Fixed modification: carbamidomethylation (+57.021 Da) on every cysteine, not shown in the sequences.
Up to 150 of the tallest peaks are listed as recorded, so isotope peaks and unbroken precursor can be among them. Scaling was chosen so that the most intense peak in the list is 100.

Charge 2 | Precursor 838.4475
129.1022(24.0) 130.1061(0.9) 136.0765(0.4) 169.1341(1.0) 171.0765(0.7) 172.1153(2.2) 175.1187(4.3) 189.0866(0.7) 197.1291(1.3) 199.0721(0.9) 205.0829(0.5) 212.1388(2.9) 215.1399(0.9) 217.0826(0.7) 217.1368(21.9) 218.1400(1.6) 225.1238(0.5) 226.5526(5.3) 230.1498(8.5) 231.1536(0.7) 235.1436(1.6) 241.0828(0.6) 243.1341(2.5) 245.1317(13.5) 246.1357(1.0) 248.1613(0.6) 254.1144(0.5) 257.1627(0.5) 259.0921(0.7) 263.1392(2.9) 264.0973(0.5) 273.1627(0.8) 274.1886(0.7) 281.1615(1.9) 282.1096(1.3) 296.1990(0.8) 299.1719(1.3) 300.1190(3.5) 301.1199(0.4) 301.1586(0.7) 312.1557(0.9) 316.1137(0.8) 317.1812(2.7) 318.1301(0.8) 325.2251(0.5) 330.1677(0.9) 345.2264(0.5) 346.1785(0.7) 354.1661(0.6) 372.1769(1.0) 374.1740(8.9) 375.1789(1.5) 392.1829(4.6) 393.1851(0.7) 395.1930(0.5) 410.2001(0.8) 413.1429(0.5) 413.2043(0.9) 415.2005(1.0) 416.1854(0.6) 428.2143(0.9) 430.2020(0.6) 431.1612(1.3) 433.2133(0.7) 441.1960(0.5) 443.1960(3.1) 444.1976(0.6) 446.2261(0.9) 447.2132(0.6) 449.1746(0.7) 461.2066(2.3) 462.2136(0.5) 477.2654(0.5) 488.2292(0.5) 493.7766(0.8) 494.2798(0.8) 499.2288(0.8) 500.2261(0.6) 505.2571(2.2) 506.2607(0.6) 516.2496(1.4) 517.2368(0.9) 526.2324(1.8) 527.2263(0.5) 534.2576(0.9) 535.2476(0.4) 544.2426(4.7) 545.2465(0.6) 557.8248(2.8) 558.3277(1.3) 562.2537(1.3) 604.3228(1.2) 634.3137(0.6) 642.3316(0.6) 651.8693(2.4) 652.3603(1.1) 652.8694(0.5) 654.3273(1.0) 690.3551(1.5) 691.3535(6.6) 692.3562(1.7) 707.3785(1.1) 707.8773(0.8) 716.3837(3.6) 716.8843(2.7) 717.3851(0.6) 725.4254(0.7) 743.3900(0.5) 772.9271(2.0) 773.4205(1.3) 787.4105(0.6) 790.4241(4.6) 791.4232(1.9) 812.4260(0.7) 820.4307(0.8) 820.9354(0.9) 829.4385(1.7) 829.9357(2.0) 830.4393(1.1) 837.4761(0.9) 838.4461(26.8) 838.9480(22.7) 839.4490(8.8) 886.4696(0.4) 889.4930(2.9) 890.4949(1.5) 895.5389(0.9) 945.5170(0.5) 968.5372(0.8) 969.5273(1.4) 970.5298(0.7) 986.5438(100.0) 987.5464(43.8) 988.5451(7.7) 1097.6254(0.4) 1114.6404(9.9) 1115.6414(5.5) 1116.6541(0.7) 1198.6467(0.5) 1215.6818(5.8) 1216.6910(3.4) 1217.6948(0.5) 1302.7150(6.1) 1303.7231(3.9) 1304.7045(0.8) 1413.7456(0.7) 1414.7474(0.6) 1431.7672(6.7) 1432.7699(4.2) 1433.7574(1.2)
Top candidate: MIESTKPVVSVCAVR - 0.99
Elemental formula: C71H126N20O22S2 | Precursor mass error: +0.4 ppm | Matched intensity: 83% | Source protein: GTPase (Ferpe_0985, H9UC52) | Residues: 117-131 | Species: Fervidobacterium pennivorans
Peak annotations: internal PV-CO = 169.13, internal ST-H2O = 171.08, y1+ = 175.12, internal ST = 189.09, internal PV = 197.13, internal ES-H2O = 199.07, internal TK-H2O = 212.14, internal IE-CO = 215.14, internal ES = 217.08, a2+ = 217.14, a2+ 13C = 218.14, internal IE-H2O = 225.12, internal TK = 230.15, internal TK 13C = 231.15, internal IE = 243.13, b2+ = 245.13, b2+ 13C = 246.14, y2-NH3+ = 257.16, y2+ = 274.19, internal PVV = 296.20, internal STK-H2O = 299.17, internal EST-H2O = 300.12, internal EST-H2O 13C = 301.12, internal IES-H2O = 312.16, internal STK = 317.18, internal EST = 318.13, internal KPV = 325.23, internal IES = 330.17, y3+ = 345.23, a3+ = 346.18, b3+ = 374.17, b3+ 13C = 375.18, a4+ = 433.21, b4-H2O+ = 443.20, b4-H2O+ 13C = 444.20, internal ESTK = 446.23, b4+ = 461.21, b4+ 13C = 462.21, y4-NH3+ = 488.23, y9++ = 493.78, y9++ 13C = 494.28, y4+ = 505.26, y4+ 13C = 506.26, a5+ = 534.26, b5-H2O+ = 544.24, b5-H2O+ 13C = 545.25, y10++ = 557.82, y10++ 13C = 558.33, b5+ = 562.25, y5+ = 604.32, internal PVVSVC = 642.33, y12++ = 651.87, b6+ = 690.36, y6+ = 691.35, y6+ 13C = 692.36, y13-H2O++ = 707.38, y13-H2O++ 13C = 707.88, y13++ = 716.38, y13++ 13C = 716.88, y13++ 13C2 = 717.39, y14++ = 772.93, y7+ = 790.42, y7+ 13C = 791.42, p-H2O++ = 829.44, p-NH3++ = 829.94, p-NH3++ 13C = 830.44, p++ = 838.45, p++ 13C = 838.95, p++ 13C2 = 839.45, b8+ = 886.47, y8+ = 889.49, y8+ 13C = 890.49, y9-H2O+ = 968.54, y9-NH3+ = 969.53, y9-NH3+ 13C = 970.53, y9+ = 986.54, y9+ 13C = 987.55, y9+ 13C2 = 988.55, y10+ = 1114.64, y10+ 13C = 1115.64, y10+ 13C2 = 1116.65, y11+ = 1215.68, y11+ 13C = 1216.69, y11+ 13C2 = 1217.69, y12+ = 1302.72, y12+ 13C = 1303.72, y13-H2O+ = 1413.75, y13-H2O+ 13C = 1414.75, y13+ = 1431.77, y13+ 13C = 1432.77

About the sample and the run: The sample was taken from Fervidobacterium pennivorans DSM 9078. Sample conditions: strain: DSM 9078; genome: CP003260. Cleaved with trypsin. The instrument used was Orbitrap Exploris 480.